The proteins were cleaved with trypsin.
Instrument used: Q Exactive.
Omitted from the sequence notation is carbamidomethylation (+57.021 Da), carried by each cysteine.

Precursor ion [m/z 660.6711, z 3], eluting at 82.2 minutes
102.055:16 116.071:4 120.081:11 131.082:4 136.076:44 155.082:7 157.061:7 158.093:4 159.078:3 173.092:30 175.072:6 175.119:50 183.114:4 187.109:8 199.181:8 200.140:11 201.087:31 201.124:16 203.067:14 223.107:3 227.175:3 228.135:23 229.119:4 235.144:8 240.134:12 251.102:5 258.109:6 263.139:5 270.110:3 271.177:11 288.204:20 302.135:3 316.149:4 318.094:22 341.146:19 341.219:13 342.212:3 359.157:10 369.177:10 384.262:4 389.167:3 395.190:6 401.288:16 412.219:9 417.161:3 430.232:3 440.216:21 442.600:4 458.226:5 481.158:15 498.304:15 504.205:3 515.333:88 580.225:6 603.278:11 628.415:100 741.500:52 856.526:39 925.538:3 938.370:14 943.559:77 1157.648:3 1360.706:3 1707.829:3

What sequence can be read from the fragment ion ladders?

In neutral form, the 3+ precursor at m/z 660.6711 has a mass of 1978.991 Da.

From a start of water plus a proton (19.018), the y ions read from the C-terminal end:
y1 175.119: +156.101 = R
y2 288.204: +113.085 = L/I
y3 401.288: +113.084 = L/I
y4 515.333: +114.045 = N
y5 628.415: +113.082 = L/I
y6 741.500: +113.085 = L/I
y7 856.526: +115.026 = D
y8 943.559: +87.033 = S
y10 1157.648: +214.089 = a gap, perhaps D + V
From the end of the y ladder to the whole peptide (MH+): 822.35 = a gap that this step does not resolve

b ions: N-terminus first, starting mass one proton (1.007):
b2 201.087: +200.080 = a gap, perhaps A + E
b3 258.109: +57.022 = G
b4 359.157: +101.048 = T
b5 458.226: +99.069 = V
b 938.370: +480.144 = a gap that this step does not resolve

Given the precursor mass, the b ion at 458.226 and the y ion at 1157.648 break bonds that are 365.13 apart: a gap that this step does not resolve
Given the precursor mass, the b ion at 938.370 and the y ion at 1157.648 break bonds that are 115.01 apart: D
Given the precursor mass, the b ion at 938.370 and the y ion at 943.559 break bonds that are 99.08 apart: V

Reading, N- to C-terminus: [200.080]GTV[365.13]DVSDLLNLLR (unresolved stretches are given as masses). L = Leu or Ile.

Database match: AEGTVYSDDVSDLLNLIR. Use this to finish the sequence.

- AE: calculated 200.080, observed 200.080
- YSD: calculated 365.122, observed 365.13
The peptide's calculated mass is 1978.985 Da.

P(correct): 99%
Marked peaks: 102.055 immonium E, 131.082 internal-GT-CO, 136.076 immonium Y, 158.093 y1-NH3, 159.078 internal-GT, 173.092 a2, 175.072 internal-SD-CO, 175.119 y1, 183.114 internal-TV-H2O, 187.109 internal-VS, 199.181 internal-LL-CO, 200.140 internal-LN-CO, 201.087 b2, 201.124 internal-TV, 203.067 internal-SD, 223.107 internal-YS-CO, 227.175 internal-LL, 228.135 internal-LN, 229.119 internal-DL, 235.144 internal-VY-CO, 251.102 internal-YS, 258.109 b3, 263.139 internal-VY, 271.177 y2-NH3, 288.204 y2, 302.135 internal-DVS, 316.149 internal-SDL, 318.094 internal-SDD, 341.146 b4-H2O, 341.219 internal-LLN, 359.157 b4, 384.262 y3-NH3, 401.288 y3, 417.161 internal-SDDV, 430.232 a5, 440.216 b5-H2O, 458.226 b5, 481.158 internal-YSDD, 498.304 y4-NH3, 515.333 y4, 603.278 b6-H2O, 628.415 y5, 741.500 y6, 856.526 y7, 938.370 b9, 943.559 y8, 1157.648 y10